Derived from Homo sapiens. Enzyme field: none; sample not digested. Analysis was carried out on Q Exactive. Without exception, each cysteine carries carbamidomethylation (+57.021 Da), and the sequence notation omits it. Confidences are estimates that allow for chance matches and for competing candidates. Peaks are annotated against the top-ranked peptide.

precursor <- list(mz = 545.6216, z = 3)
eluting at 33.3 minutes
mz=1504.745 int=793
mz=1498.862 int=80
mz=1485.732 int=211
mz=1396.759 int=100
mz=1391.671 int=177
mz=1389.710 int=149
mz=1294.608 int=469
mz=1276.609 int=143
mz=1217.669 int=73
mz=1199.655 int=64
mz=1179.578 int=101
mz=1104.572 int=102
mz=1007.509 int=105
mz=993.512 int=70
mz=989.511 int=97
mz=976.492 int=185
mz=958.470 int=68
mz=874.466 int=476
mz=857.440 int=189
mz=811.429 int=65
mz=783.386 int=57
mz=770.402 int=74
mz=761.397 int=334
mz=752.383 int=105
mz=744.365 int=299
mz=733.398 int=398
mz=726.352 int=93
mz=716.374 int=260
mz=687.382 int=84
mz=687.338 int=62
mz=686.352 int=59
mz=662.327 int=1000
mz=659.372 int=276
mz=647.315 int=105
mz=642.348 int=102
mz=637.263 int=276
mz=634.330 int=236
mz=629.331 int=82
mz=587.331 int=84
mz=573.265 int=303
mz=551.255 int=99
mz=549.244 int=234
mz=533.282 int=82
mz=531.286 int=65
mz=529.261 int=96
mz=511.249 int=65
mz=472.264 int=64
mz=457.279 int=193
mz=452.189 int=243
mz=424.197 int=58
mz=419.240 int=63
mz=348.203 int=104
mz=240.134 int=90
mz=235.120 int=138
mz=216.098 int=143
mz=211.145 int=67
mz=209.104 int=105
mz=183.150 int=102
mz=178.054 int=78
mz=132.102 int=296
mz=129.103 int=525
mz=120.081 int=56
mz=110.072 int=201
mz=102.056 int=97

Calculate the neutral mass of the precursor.
The neutral mass is 1633.843 Da, from (m/z − 1.00728) × 3.

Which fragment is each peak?
132.10 = y1, 531.29 = y5, 659.37 = y6, 874.47 = y8, 211.15 = b2, 348.20 = b3, 419.24 = b4, 533.28 = b5, 662.33 = b6, 761.40 = b7, 976.49 = b9, 1104.57 = b10, 1217.67 = b11, 1389.71 = b13, 752.38 = b14++, 642.35 = y6-NH3, 770.40 = y7-NH3, 857.44 = y8-NH3, 1504.75 = y14-NH3, 744.37 = b7-NH3, 958.47 = b9-H2O, 1199.66 = b11-H2O, 629.33 = b12-NH3++, 686.35 = b13-H2O++, 1485.73 = b14-H2O, 183.15 = a2, 634.33 = a6, 733.40 = a7, 209.10 = internal HA, 216.10 = internal SQ, 235.12 = internal PH, 452.19 = internal HANE, 457.28 = internal SQKI, 549.24 = internal PHANE, 102.06 = imm(E), 110.07 = imm(H)

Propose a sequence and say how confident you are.
LPHANEVSQKIGDNL
Est. probability: 99%